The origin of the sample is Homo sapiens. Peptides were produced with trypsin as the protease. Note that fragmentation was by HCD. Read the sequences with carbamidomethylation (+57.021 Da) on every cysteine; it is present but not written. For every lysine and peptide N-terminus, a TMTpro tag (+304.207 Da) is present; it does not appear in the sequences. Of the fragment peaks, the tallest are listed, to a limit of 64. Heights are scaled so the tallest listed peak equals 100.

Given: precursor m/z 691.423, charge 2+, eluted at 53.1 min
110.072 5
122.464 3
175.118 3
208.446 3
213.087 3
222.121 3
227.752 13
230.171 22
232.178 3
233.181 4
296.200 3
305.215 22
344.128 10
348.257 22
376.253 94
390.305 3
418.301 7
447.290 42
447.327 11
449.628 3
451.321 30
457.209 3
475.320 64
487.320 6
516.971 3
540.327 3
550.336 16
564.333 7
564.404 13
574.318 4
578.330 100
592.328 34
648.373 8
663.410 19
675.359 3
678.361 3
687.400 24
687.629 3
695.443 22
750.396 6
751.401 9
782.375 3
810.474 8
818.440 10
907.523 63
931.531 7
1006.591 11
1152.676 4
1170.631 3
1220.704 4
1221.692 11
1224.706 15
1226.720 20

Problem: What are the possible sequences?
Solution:
1. AVPDMLK (confidence 99%)

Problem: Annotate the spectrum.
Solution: {"451.321": "y1", "564.404": "y2", "695.443": "y3", "810.474": "y4", "907.523": "y5", "1006.591": "y6", "376.253": "b1", "475.320": "b2", "687.400": "b4", "818.440": "b5", "931.531": "b6", "348.257": "a1", "447.327": "a2", "213.087": "internal PD", "344.128": "internal PDM", "457.209": "internal PDML", "305.215": "tag ion"}

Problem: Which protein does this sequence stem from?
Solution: Tudor and KH domain-containing protein (TDRKH, Q9Y2W6), residues 504 to 510.

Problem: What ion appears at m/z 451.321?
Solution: The ion at m/z 451.321 is y1, corresponding to the last residue (K), charge 1+.

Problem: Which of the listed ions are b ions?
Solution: b1, b2, b4, b5 and b6.